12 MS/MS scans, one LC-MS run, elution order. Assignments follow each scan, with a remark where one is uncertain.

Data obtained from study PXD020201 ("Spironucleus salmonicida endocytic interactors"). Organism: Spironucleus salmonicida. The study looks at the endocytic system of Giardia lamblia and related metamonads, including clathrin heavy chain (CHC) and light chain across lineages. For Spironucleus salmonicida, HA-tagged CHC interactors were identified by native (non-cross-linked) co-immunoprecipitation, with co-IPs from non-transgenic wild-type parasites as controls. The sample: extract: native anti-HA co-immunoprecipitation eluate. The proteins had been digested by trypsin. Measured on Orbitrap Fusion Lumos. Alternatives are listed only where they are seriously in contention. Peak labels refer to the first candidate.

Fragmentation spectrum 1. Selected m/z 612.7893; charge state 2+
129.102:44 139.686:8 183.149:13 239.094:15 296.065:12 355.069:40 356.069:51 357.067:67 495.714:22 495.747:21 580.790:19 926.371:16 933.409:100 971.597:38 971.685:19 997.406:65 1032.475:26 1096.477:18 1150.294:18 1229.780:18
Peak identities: 926.371 y7; 997.406 y8; 1096.477 y9; 933.409 y8-CH4SO; 1032.475 y9-CH4SO; 580.790 parent-CH4SO++
Leading candidate: KVAETM[+15.9949]MNER
Confidence: 0.60
Alternative assignments: KVAETMM[+15.9949]NER (prob. 0.30)
Too few site-determining ions to place the modification firmly.

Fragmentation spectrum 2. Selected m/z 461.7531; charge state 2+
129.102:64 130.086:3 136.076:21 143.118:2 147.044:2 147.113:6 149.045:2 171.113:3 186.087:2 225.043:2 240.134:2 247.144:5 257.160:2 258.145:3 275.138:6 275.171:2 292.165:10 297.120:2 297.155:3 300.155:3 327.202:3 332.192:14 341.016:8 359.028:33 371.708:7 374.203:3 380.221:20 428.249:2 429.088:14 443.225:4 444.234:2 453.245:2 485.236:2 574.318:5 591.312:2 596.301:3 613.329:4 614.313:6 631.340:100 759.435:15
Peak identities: 147.113 y1; 275.171 y2; 332.192 y3; 574.318 y5; 631.340 y6; 759.435 y7; 380.221 y7++; 292.165 b2; 591.312 b5; 129.102 y1-H2O; 130.086 y1-NH3; 257.160 y2-H2O; 258.145 y2-NH3; 443.225 y4-H2O; 613.329 y6-H2O; 614.313 y6-NH3; 371.708 y7-NH3++; 275.138 b2-NH3; 143.118 internal-GL-CO; 171.113 internal-GL; 186.087 internal-GQ; 300.155 internal-GLE; 428.249 internal-KGLE; 136.076 imm(Y)
Leading candidate: YKGLEGQK
Confidence: 0.99

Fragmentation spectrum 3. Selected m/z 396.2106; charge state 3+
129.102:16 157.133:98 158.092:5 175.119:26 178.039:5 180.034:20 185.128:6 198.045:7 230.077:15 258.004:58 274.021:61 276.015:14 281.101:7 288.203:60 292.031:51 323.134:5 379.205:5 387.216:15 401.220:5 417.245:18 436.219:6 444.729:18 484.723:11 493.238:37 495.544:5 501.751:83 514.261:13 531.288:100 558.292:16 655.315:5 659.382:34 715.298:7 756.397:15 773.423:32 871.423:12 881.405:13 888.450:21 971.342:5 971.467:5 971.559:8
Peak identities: 175.119 y1; 288.203 y2; 417.245 y3; 531.288 y4; 659.382 y5; 773.423 y6; 387.216 y6++; 888.450 y7; 444.729 y7++; 501.751 y8++; 558.292 y9++; 185.128 b2; 158.092 y1-NH3; 514.261 y4-NH3; 756.397 y6-NH3; 871.423 y7-NH3; 436.219 y7-NH3++; 493.238 y8-NH3++; 881.405 b8-H2O; 157.133 a2; 230.077 internal-ND
Leading candidate: AINDNKNEIR
Confidence: 0.99

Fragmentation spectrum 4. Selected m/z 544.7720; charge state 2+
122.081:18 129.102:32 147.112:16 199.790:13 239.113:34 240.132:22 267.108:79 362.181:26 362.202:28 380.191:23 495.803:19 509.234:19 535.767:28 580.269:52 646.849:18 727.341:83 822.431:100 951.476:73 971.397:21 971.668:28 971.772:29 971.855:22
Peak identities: 147.112 y1; 362.202 y3; 822.431 y7; 951.476 y8; 267.108 b2; 380.191 b3; 509.234 b4; 580.269 b5; 727.341 b6; 129.102 y1-H2O; 362.181 b3-H2O; 239.113 a2; 535.767 parent-H2O++
Leading candidate: HEIEAFSQK
Confidence: 0.99

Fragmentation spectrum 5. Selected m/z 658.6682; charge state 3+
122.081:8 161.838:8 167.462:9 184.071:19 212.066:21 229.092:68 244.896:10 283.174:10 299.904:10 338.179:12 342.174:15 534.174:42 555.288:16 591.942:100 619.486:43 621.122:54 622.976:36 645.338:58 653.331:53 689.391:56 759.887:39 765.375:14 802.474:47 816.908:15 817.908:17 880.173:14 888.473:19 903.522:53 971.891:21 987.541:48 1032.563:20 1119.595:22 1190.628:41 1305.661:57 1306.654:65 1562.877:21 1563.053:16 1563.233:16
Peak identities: 689.391 y6; 802.474 y7; 903.522 y8; 1032.563 y9; 1119.595 y10; 1190.628 y11; 1305.661 y12; 653.331 y12++; 759.887 y14++; 816.908 y15++; 229.092 b2; 342.174 b3; 212.066 b2-NH3; 1306.654 y12 isotope
Leading candidate: NNLNNVDASETLTQNAKK
Confidence: 0.99

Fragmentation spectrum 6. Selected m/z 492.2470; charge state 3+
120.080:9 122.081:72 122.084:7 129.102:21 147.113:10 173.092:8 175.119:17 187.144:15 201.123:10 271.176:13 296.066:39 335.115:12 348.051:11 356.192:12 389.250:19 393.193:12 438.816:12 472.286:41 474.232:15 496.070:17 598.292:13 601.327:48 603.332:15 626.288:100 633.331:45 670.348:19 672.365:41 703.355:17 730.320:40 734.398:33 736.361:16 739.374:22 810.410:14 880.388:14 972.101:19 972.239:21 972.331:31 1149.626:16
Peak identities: 175.119 y1; 389.250 y3; 736.361 y6; 626.288 b6; 739.374 b7; 810.410 b8; 271.176 y2-NH3; 472.286 y4-CH4SO; 601.327 y5-CH4SO; 672.365 y6-CH4SO; 598.292 a6
Leading candidate: AGDRPEIAEM[+15.9949]TIR
Confidence: 0.90

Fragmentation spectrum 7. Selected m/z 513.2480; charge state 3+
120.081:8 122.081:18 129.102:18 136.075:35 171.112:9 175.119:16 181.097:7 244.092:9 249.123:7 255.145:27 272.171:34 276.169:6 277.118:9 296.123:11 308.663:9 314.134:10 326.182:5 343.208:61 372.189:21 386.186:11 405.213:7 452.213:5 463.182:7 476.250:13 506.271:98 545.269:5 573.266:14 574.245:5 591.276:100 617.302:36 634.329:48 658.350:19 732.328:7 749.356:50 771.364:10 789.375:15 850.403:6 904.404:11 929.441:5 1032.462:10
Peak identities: 175.119 y1; 272.171 y2; 343.208 y3; 506.271 y4; 634.329 y5; 749.356 y6; 850.403 y7; 276.169 b2; 405.213 b3; 476.250 b4; 591.276 b5; 789.375 b7; 904.404 b8; 1032.462 b9; 255.145 y2-NH3; 326.182 y3-NH3; 617.302 y5-NH3; 732.328 y6-NH3; 929.441 y8-H2O; 573.266 b5-H2O; 574.245 b5-NH3; 771.364 b7-H2O; 386.186 b7-H2O++; 244.092 internal-DQ; 249.123 internal-FE-CO; 277.118 internal-FE; 296.123 internal-DPT-H2O; 314.134 internal-DPT; 463.182 internal-FEAD; 120.081 imm(F); 136.075 imm(Y)
Leading candidate: KFEADPTDQYAPR
Confidence: 0.99

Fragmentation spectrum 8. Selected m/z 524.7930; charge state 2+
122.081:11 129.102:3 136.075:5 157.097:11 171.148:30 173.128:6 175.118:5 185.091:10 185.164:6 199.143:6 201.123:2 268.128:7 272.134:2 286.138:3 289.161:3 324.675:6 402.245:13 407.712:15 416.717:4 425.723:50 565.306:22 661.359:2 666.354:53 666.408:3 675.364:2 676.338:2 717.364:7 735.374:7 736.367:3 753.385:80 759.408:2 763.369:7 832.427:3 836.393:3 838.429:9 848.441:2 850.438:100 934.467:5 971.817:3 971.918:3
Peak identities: 175.118 y1; 289.161 y2; 402.245 y3; 565.306 y4; 666.354 y5; 753.385 y6; 850.438 y7; 425.723 y7++; 199.143 b2; 272.134 y2-NH3; 324.675 y5-H2O++; 735.374 y6-H2O; 832.427 y7-H2O; 416.717 y7-H2O++; 171.148 a2; 157.097 internal-PS-CO; 185.091 internal-PS; 268.128 internal-PST-H2O; 286.138 internal-PST; 136.075 imm(Y)
Leading candidate: VVPSTYLNR
Confidence: 0.99

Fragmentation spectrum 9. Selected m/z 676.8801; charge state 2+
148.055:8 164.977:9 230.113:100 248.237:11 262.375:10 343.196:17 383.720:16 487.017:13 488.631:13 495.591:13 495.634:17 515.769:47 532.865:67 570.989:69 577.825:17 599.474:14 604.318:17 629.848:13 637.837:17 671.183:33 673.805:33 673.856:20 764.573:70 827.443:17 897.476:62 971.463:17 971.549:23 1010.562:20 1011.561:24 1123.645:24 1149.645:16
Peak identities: 897.476 y8; 1010.562 y9; 1123.645 y10; 230.113 b2; 343.196 b3; 1011.561 y9 isotope
Leading candidate: TQIIALNHDLSK
Confidence: 0.90

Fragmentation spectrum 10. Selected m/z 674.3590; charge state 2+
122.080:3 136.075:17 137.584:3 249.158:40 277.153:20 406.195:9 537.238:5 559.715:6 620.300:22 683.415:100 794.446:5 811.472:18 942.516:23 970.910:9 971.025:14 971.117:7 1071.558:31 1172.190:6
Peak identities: 683.415 y6; 811.472 y7; 942.516 y8; 1071.558 y9; 277.153 b2; 406.195 b3; 537.238 b4; 794.446 y7-NH3; 249.158 a2; 136.075 imm(Y)
Leading candidate: YLEMQPGQIIR
Confidence: 0.90

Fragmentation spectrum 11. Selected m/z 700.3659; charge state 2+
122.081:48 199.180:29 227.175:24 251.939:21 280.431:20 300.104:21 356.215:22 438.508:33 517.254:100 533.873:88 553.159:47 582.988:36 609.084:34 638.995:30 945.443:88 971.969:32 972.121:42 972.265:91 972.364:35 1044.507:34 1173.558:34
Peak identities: 517.254 y4; 945.443 y8; 1044.507 y9; 1173.558 y10; 227.175 b2; 356.215 b3; 199.180 a2
Leading candidate: LLEVDLAEPNMR
Confidence: 0.90

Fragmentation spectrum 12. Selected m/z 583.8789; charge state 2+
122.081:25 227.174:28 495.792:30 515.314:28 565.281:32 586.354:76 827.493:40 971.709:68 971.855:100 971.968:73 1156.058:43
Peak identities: 515.314 y5; 586.354 y6; 827.493 y8; 227.174 b2
Leading candidate: LLLLQAAPLSK
Confidence: 0.90